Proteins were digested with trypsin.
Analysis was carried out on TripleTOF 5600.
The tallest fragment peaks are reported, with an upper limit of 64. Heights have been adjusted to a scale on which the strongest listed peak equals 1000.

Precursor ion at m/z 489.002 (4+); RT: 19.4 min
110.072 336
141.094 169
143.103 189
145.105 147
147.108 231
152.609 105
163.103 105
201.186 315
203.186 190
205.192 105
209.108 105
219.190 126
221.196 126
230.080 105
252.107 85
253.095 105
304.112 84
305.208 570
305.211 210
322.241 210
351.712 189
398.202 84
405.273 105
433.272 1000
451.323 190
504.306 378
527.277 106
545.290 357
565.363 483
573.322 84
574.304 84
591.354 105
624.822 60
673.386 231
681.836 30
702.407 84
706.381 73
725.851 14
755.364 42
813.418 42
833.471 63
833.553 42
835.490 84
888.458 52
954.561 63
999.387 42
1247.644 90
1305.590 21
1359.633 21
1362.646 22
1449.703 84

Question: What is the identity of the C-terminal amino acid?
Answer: Lysine (K)

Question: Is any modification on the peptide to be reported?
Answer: Yes. What should be reported: an iTRAQ 8-plex tag on the N-terminus and an iTRAQ 8-plex tag on K13.

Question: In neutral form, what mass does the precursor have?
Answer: Subtract 1.00728 from the m/z and multiply the result by 4: 1951.979 Da.

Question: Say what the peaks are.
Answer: 451.323: y1 +K(itraq8), 565.363: y2 +N, 702.407: y3 +H, 351.712: y3^2+, 545.290: y7^2+, 1247.644: y9 +TG, 1362.646: y10 +D, 681.836: y10^2+, 1449.703: y11 +S, 433.272: b1 +(itraq8)-Q, 504.306: b2 +A, 591.354: b3 +S, 706.381: b4 +D, 573.322: b3-H2O, 574.304: b3-NH3, 405.273: a1, 230.080: ND internal, 110.072: imm. H

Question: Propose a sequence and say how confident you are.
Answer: {"(itraq8)-QASDTGSNDAHNK(itraq8)": "firm, 99%"}

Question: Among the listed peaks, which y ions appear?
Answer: y1, y2, y3, y7, y9, y10 and y11.

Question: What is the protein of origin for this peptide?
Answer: Calpastatin (CAST, P20810), residues 69 to 81.

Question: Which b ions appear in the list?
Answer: b1, b2, b3 and b4.